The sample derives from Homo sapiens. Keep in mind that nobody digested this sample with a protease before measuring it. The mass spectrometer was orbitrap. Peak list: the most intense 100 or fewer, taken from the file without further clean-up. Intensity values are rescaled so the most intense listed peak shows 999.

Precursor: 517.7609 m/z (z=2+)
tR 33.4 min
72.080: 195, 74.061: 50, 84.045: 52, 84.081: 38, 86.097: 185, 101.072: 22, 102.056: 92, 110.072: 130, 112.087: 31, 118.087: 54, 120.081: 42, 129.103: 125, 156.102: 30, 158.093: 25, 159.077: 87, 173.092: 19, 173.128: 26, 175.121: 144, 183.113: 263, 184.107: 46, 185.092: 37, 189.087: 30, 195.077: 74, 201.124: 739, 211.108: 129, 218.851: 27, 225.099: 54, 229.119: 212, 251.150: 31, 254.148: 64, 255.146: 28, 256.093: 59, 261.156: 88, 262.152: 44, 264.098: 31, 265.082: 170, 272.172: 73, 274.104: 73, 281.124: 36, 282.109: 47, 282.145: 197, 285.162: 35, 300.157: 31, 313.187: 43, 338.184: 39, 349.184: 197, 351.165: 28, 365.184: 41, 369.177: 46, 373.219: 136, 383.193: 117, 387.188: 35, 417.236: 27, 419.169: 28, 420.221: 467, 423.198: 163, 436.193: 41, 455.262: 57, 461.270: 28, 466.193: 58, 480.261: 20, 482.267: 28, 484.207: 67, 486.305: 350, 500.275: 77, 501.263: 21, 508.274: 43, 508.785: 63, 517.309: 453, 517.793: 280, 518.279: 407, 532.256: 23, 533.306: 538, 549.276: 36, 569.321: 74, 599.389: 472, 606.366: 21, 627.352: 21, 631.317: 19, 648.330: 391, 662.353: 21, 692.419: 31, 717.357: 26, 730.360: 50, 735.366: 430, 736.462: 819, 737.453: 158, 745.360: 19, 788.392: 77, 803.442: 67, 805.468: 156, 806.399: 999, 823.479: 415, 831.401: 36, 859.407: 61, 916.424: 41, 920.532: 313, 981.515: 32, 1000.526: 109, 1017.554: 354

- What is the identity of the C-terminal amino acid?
  R (arginine).

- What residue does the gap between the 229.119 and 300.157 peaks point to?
  Between the peaks lies a gap of 71.038, matching alanine (A), for which the residue mass is 71.037.

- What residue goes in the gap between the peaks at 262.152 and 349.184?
  gap=87.032; residue=serine (S); residue mass=87.032

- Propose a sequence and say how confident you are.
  {"EVASDLASSR": 0.99}

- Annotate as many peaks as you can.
  * 72.080 = immonium V
* 84.045 = immonium E-H2O
* 86.097 = immonium L/I
* 102.056 = a1
* 112.087 = immonium R-NH3
* 158.093 = y1-NH3
* 159.077 = internal AS
* 175.121 = y1
* 201.124 = a2
* 211.108 = b2-H2O
* 229.119 = b2
* 256.093 = internal ASD-H2O
* 262.152 = y2
* 274.104 = internal ASD
* 282.145 = b3-H2O
* 300.157 = b3
* 349.184 = y3
* 369.177 = b4-H2O
* 387.188 = b4
* 420.221 = y4
* 484.207 = b5-H2O
* 533.306 = y5
* 648.330 = y6
* 717.357 = y7-H2O
* 735.366 = y7
* 788.392 = y8-H2O
* 806.399 = y8

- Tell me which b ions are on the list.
  b2, b3 and b4.

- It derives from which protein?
  Centrosome-associated protein ALMS1 (ALMS1, Q8TCU4), residues 283 to 292.